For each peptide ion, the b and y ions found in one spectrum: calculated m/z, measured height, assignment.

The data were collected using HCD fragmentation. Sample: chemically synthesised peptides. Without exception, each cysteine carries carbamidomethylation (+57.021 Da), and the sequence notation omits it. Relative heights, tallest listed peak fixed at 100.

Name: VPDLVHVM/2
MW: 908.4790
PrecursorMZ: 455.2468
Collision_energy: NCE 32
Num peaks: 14
150.058 9 y1
197.128 5 b2
249.127 15 y2
312.155 2 b3
331.187 24 b6(2+)
386.186 35 y3
405.713 100 y7(2+)
425.239 10 b4
485.254 8 y4
524.308 3 b5
598.338 16 y5
661.367 28 b6
713.365 34 y6
810.418 25 y7

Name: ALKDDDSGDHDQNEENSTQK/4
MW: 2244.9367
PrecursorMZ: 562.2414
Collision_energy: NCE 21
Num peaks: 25
147.113 7 y1
185.128 4 b2
232.129 4 y4(2+)
275.171 4 y2
289.151 11 y5(2+)
329.656 5 b6(2+)
373.172 7 b7(2+)
376.219 16 y3
463.251 32 y4
471.196 16 b13(3+)
514.210 42 b14(3+)
530.221 5 y14(3+)
557.224 14 b15(3+)
577.294 95 y5
585.239 5 b11(2+)
595.238 5 b16(3+)
624.249 8 b17(3+)
649.268 49 b12(2+)
658.304 10 b6
687.946 7 y18(3+)
706.290 100 b13(2+)
751.311 6 y13(2+)
770.811 75 b14(2+)
835.332 27 b15(2+)
892.354 6 b16(2+)

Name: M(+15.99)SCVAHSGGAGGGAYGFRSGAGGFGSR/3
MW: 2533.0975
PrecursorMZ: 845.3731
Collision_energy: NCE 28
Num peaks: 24
175.119 6 y1
235.075 8 b2
395.105 19 b3
494.174 15 b4
565.211 11 b5
578.286 2 y12(2+)
580.284 2 y6
695.337 5 y14(2+)
702.270 16 b6
708.342 4 y8
723.847 3 y15(2+)
752.358 5 y16(2+)
780.869 13 y17(2+)
789.302 11 b7
795.374 3 y9
816.387 7 y18(2+)
844.898 15 y19(2+)
870.372 2 b18(2+)
873.409 56 y20(2+)
916.925 100 y21(2+)
985.454 70 y22(2+)
1020.973 59 y23(2+)
1070.507 15 y24(2+)
1150.522 6 y25(2+)

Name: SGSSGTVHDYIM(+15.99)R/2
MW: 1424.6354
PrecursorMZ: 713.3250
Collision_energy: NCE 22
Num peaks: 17
175.119 1 y1
322.154 1 y2
435.238 1 y3
477.194 1 b6
554.266 1 y9(2+)
576.262 1 b7
597.782 1 y10(2+)
598.302 1 y4
641.298 1 y11(2+)
713.321 100 b8
713.329 100 y5
828.348 1 b9
850.388 1 y6
949.456 1 y7
991.412 1 b10
1104.496 1 b11
1107.525 1 y9

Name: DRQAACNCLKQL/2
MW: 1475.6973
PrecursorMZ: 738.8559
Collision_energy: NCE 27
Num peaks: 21
132.102 2 y1
260.160 17 y2
272.135 4 b2
388.255 21 y3
400.194 2 b3
408.674 2 b7(2+)
471.231 5 b4
488.690 19 b8(2+)
501.340 3 y4
542.268 9 b5
545.232 2 b9(2+)
609.279 10 b10(2+)
673.309 100 b11(2+)
681.342 22 y11(2+)
702.299 8 b6
816.342 8 b7
935.444 5 y7
976.372 19 b8
1006.481 3 y8
1089.456 64 b9
1217.551 48 b10

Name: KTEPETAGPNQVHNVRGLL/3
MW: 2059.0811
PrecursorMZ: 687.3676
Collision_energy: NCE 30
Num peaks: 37
132.102 5 y1
230.150 13 b2
359.193 35 b3
404.743 30 y7(2+)
454.277 6 y8(2+)
458.309 12 y4
513.249 7 b10(2+)
518.307 2 y9(2+)
557.377 13 y5
577.278 13 b11(2+)
585.288 6 b5
623.854 17 y11(2+)
626.812 3 b12(2+)
652.365 39 y12(2+)
671.420 46 y6
686.336 5 b6
687.884 36 y13(2+)
738.408 25 y14(2+)
752.363 4 b14(2+)
757.373 9 b7
801.897 1 b15(2+)
802.929 8 y15(2+)
808.479 78 y7
814.394 15 b8
851.455 100 y16(2+)
907.547 20 y8
915.977 10 y17(2+)
966.500 16 y18(2+)
1025.490 7 b10
1035.606 6 y9
1149.649 3 y10
1153.548 6 b11
1246.702 7 y11
1252.617 3 b12
1303.723 10 y12
1374.760 3 y13
1475.808 2 y14

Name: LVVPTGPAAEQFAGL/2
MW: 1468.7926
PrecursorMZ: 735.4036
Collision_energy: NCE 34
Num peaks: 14
132.102 18 y1
189.123 25 y2
213.160 100 b2
260.160 8 y3
312.228 15 b3
407.229 3 y4
409.281 1 b4
567.350 3 b6
806.477 7 b9
903.457 1 y9
935.520 4 b10
1063.578 9 b11
1158.579 6 y12
1210.647 2 b12

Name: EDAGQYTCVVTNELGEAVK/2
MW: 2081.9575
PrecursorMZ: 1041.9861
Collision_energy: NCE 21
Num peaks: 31
147.113 15 y1
246.181 12 y2
316.114 5 b3
317.218 28 y3
446.261 8 y4
501.194 37 b5
503.282 39 y5
616.366 15 y6
664.257 39 b6
745.409 15 y7
765.305 24 b7
791.893 6 y14(2+)
855.922 15 y15(2+)
859.452 29 y8
884.433 29 y16(2+)
919.951 32 y17(2+)
925.336 11 b8
960.500 100 y9
1024.404 42 b9
1059.568 87 y10
1123.472 35 b10
1158.636 35 y11
1224.520 10 b11
1318.667 60 y12
1338.563 4 b12
1419.715 70 y13
1467.606 6 b13
1580.690 10 b14
1582.778 49 y14
1766.754 12 b16
1936.859 5 b18